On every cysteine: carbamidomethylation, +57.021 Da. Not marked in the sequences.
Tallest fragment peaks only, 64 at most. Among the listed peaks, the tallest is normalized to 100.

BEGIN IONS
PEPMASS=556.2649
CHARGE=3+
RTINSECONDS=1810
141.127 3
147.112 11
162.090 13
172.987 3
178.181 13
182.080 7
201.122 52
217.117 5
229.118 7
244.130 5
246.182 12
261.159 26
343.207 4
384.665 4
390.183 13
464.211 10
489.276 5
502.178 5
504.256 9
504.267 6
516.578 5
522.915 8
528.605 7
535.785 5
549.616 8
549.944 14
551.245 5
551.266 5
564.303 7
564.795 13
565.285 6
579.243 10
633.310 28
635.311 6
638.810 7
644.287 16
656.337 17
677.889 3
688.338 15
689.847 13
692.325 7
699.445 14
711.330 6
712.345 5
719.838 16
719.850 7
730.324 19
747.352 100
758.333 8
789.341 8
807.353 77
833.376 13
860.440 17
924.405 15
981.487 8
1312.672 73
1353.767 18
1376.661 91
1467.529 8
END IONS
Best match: DLDKDGYLNEEEVK (confident)
Mods: none
Monoisotopic mass: 1665.7734 Da
Matched intensity: 43%
Cleavages seen: 8 of 13
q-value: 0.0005
Protein match: Reticulocalbin-3 (scf, Q9W0H8)
Protein's organism: Drosophila melanogaster
Fragment ions: y1 at 147.112; a2 at 201.122; b2 at 229.118; int. DK at 244.130; y2 at 246.182; int. KDGY at 464.211; int. NEEE at 502.178; y4 at 504.267; y5 at 633.310; b6 at 644.287; y12-17(2+) at 711.330; y12(2+) at 719.838; y6-17 at 730.324; y6 at 747.352; b7-18 at 789.341; b7 at 807.353; y7 at 860.440

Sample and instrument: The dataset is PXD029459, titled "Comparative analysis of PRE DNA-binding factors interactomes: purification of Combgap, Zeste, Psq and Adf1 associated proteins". Source species: Drosophila melanogaster. Recorded for this sample: strain: S2 cells; material: nuclear extract; extract: immunoprecipitation eluate. Proteolysis: trypsin. The peptides were measured on Orbitrap Fusion Lumos.